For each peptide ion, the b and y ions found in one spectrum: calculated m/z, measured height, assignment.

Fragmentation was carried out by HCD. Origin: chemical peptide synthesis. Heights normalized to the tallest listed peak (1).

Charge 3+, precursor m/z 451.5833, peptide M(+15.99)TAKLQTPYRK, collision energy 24
{147.1128, 0.03} y1, {249.0903, 0.12} b2, {282.1686, 0.31} y4^2, {320.1275, 0.01} b3, {332.6925, 0.08} y5^2
{345.1862, 0.07} b6^2, {395.7100, 0.16} b7^2, {396.7218, 0.05} y6^2, {453.2638, 0.17} y7^2, {466.2773, 0.07} y3
{517.3113, 0.17} y8^2, {552.8298, 0.83} y9^2, {561.3065, 0.03} b5, {563.3300, 1.00} y4, {603.3537, 0.45} y10^2
{664.3777, 0.25} y5, {689.3651, 0.05} b6, {790.4128, 0.05} b7, {792.4363, 0.05} y6, {905.5203, 0.04} y7

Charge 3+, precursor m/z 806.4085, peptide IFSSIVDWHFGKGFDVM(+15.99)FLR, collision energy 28
{175.1190, 0.04} y1, {261.1598, 0.42} b2, {348.1918, 0.09} b3, {435.2238, 0.04} b4, {548.3079, 0.03} b5
{582.3068, 0.03} y4, {593.3079, 0.03} y10^2, {666.8421, 0.04} y11^2, {681.3752, 0.09} y5, {735.3715, 0.12} y12^2
{762.4033, 0.01} b7, {796.4022, 0.11} y6, {828.4112, 0.24} y13^2, {885.9247, 0.17} y14^2, {935.4589, 0.38} y15^2
{943.4706, 0.03} y7, {992.0009, 0.12} y16^2, {1000.4921, 0.12} y8, {1035.5170, 0.24} y17^2, {1079.0330, 1.00} y18^2
{1128.5870, 0.03} y9, {1152.5671, 0.20} y19^2, {1185.6085, 0.07} y10, {1332.6769, 0.07} y11

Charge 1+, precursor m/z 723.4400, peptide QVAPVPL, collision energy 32
{228.1343, 0.17} b2, {229.1547, 1.00} y2, {299.1714, 0.22} b3, {328.2231, 0.02} y3, {396.2242, 0.11} b4
{425.2758, 0.08} y4, {495.2926, 0.12} b5, {496.3130, 0.06} y5, {592.3453, 0.02} b6

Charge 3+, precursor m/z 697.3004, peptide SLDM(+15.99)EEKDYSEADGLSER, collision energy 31
{175.1190, 0.16} y1, {201.1234, 0.27} b2, {304.1616, 0.05} y2, {316.1503, 0.13} b3, {391.1936, 0.41} y3
{463.1857, 0.06} b4, {482.7000, 0.07} b8^2, {504.2776, 0.15} y4, {561.2991, 1.00} y5, {564.2317, 0.04} b9^2
{592.2283, 0.06} b5, {607.7477, 0.03} b10^2, {676.3260, 0.87} y6, {685.3151, 0.08} y12^2, {721.2709, 0.07} b6
{747.3632, 0.77} y7, {749.8364, 0.05} y13^2, {765.3010, 0.02} b13^2, {814.3577, 0.05} y14^2, {849.3658, 0.02} b7
{876.4058, 0.30} y8, {887.8754, 0.11} y15^2, {945.3889, 0.30} y16^2, {963.4378, 0.35} y9, {964.3928, 0.33} b8
{1126.5011, 0.08} y10, {1127.4562, 0.14} b9, {1214.4882, 0.07} b10, {1241.5281, 0.10} y11, {1343.5308, 0.02} b11
{1369.6230, 0.01} y12

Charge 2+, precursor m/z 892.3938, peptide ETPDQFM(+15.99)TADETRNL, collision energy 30
{231.0975, 0.06} b2, {402.2459, 0.09} y3, {503.2936, 0.29} y4, {571.2358, 0.09} b5, {632.3362, 0.29} y5
{671.3088, 0.03} y11^2, {718.3043, 0.06} b6, {747.3632, 0.35} y6, {769.8250, 0.06} b13^2, {777.3486, 1.00} y13^2
{818.4003, 0.29} y7, {919.4479, 0.50} y8, {1066.4834, 0.26} y9, {1213.5518, 0.24} y10, {1341.6104, 0.03} y11
{1553.6901, 0.09} y13